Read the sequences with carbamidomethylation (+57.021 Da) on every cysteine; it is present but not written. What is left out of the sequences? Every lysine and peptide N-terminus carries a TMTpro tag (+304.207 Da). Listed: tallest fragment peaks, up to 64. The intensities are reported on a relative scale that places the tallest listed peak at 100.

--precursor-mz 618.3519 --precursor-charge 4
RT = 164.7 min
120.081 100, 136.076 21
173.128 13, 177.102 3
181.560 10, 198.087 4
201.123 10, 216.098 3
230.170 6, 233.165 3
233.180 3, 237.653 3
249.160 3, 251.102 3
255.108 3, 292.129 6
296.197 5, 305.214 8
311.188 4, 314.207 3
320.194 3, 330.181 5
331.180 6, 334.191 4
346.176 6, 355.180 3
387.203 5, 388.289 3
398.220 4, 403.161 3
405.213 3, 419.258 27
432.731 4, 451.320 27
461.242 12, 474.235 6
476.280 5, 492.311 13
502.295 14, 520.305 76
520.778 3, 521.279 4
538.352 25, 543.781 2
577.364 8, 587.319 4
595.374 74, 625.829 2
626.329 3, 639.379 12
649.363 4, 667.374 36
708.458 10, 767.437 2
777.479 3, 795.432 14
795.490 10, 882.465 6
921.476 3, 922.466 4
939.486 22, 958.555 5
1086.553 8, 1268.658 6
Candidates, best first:
#1 NTFQSGFLSILYSIGSK: 99%
Modifications: only the fixed ones; Elemental formula: C102[13C]14H182N22[15N]4O32; Matched intensity: 82%; Protein: Cilia- and flagella-associated protein 20 (CFAP20, Q9Y6A4); Taxon: Homo sapiens; Residues the ladder does not order: L8-L11
Explained peaks:
120.081 100 = Imm-F, 136.076 21 = Imm-Y
173.128 13 = int. LS-CO, 177.102 3 = unknown
181.560 10 = unknown, 198.087 4 = int. QS-H2O
201.123 10 = int. LS, 216.098 3 = int. QS
230.170 6 = unknown, 233.165 3 = unknown
233.180 3 = unknown, 237.653 3 = unknown
249.160 3 = unknown, 251.102 3 = int. YS
255.108 3 = unknown, 292.129 6 = int. SGF
296.197 5 = int. LSI-H2O, 305.214 8 = intact tag
311.188 4 = unknown, 314.207 3 = int. LSI
320.194 3 = unknown, 330.181 5 = unknown
331.180 6 = unknown, 334.191 4 = unknown
346.176 6 = unknown, 355.180 3 = unknown
387.203 5 = unknown, 388.289 3 = unknown
398.220 4 = unknown, 403.161 3 = unknown
405.213 3 = int. SGFL, 419.258 27 = b1
432.731 4 = unknown, 451.320 27 = y1
461.242 12 = unknown, 474.235 6 = unknown
476.280 5 = unknown, 492.311 13 = a2
502.295 14 = b2-H2O, 520.305 76 = b2
520.778 3 = unknown, 521.279 4 = unknown
538.352 25 = y2, 543.781 2 = unknown
577.364 8 = y3-H2O, 587.319 4 = unknown
595.374 74 = y3, 625.829 2 = unknown
626.329 3 = unknown, 639.379 12 = a3
649.363 4 = b3-H2O, 667.374 36 = b3
708.458 10 = y4, 767.437 2 = a4
777.479 3 = y5-H2O, 795.432 14 = b4
795.490 10 = y5, 882.465 6 = b5
921.476 3 = b6-H2O, 922.466 4 = b6-NH3
939.486 22 = b6, 958.555 5 = y6
1086.553 8 = b7, 1268.658 6 = b9-H2O

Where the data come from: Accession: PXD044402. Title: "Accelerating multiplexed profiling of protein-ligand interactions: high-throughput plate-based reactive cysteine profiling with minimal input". The specimen is from Homo sapiens. The study develops a plate-based, low-input, 18-plex TMT reactive cysteine profiling platform and uses it to screen electrophile libraries and covalent drugs for cysteine engagement in native human cell proteomes. Compound-treated lysates are labelled with a desthiobiotin iodoacetamide probe, multiplexed with TMT, enriched on streptavidin and analysed by LC-MS/MS. Conditions of this sample: strain: HEK293T; material: cell lysate; extract: DBIA-labelled cysteine peptides, streptavidin enrichment. Proteolysis: trypsin. Acquisition: HCD on Orbitrap Eclipse.